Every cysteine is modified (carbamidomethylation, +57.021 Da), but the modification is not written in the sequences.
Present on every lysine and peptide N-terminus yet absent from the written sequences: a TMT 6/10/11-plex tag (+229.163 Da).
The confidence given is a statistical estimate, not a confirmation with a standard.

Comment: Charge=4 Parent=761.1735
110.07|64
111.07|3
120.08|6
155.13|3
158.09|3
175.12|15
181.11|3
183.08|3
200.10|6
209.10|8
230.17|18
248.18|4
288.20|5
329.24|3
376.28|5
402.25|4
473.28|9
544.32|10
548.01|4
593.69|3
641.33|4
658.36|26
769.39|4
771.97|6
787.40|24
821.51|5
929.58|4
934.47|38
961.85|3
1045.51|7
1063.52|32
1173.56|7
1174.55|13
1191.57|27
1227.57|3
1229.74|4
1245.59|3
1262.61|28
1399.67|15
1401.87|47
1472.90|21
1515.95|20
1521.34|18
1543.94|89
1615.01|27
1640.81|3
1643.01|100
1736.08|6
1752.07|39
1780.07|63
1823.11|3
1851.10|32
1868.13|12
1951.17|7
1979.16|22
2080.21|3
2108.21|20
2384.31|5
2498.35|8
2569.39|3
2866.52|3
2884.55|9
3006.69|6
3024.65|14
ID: VKNEKDAAVHAQEFENAANLR 99%
Chemical formula: C124[13C]12H220N35[15N]3O40
Theoretical neutral mass: 3040.6663 Da
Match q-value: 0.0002
From protein: ATP-dependent Clp protease ATP-binding subunit ClpC (clpC, Q99W78)
Residues: 423-443
Stretches of unproven order: K2-E4, K5-D6
Annotated peaks:
175.12	y1
288.20	y2
402.25	y3
473.28	y4
544.32	y5
658.36	y6
787.40	y7
934.47	y8
1063.52	y9
1191.57	y10
1262.61	y11
1399.67	y12
1640.81	y15
329.24	b1
929.58	b4
1401.87	b6
1472.90	b7
1543.94	b8
1643.01	b9
1780.07	b10
1851.10	b11
1979.16	b12
2108.21	b13
2384.31	b15
2498.35	b16
2569.39	b17
158.09	y1-NH3
641.33	y6-NH3
769.39	y7-H2O
1045.51	y9-H2O
1173.56	y10-H2O
1174.55	y10-NH3
1245.59	y11-NH3
1515.95	a8
1615.01	a9
1752.07	a10
1823.11	a11
1951.17	a12
2080.21	a13
1521.34	parent(2+)
181.11	int. HA-CO
200.10	int. AQ
209.10	int. HA
110.07	immonium H
120.08	immonium F
230.17	intact tag
111.07	immonium H 13C

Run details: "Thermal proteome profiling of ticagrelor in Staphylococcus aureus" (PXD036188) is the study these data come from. Sample origin: Staphylococcus aureus. Recorded for this sample: tmt mix: ticagrelor doses and temperatures (2D thermal proteome profiling). Cleavage enzyme: trypsin. MS used: Q Exactive.